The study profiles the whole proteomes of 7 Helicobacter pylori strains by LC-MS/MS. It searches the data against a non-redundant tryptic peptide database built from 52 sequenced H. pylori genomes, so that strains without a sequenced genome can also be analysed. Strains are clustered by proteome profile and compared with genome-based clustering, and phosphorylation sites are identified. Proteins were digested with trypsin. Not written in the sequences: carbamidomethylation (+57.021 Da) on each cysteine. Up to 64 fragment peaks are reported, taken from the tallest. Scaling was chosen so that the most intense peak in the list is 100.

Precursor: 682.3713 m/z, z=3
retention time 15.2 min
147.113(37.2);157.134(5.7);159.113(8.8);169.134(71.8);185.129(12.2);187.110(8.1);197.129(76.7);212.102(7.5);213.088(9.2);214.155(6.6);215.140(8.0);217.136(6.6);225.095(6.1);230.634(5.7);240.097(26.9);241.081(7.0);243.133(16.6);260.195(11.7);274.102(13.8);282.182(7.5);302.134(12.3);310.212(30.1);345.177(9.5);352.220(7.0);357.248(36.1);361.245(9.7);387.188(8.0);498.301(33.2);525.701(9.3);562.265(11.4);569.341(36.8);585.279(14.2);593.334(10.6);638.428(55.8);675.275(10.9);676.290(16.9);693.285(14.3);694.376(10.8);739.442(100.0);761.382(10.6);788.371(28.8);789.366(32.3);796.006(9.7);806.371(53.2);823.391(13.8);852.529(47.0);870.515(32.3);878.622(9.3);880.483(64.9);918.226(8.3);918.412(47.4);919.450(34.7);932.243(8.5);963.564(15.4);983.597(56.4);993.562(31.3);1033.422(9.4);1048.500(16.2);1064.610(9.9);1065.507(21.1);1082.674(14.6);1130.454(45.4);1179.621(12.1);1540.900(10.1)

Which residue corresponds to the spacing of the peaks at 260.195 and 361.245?
Measured gap 101.050 versus residue mass 101.048: a match to threonine (T).

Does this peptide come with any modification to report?
Negative.

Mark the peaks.
147.113: y1 +K; 260.195: y2 +L; 361.245: y3 +T; 498.301: y4 +H; 569.341: y5 +A; 739.442: y7 +GI; 852.529: y8 +L; 823.391: b7; 1065.507: b9 +LE; 963.564: y9-NH3; 240.097: b2-H2O; 241.081: b2-NH3; 693.285: b6-NH3; 806.371: b7-NH3; 919.450: b8-NH3; 1048.500: b9-NH3

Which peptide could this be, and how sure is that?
{"QEIDHSLLEQLGIAHTLK": 0.99}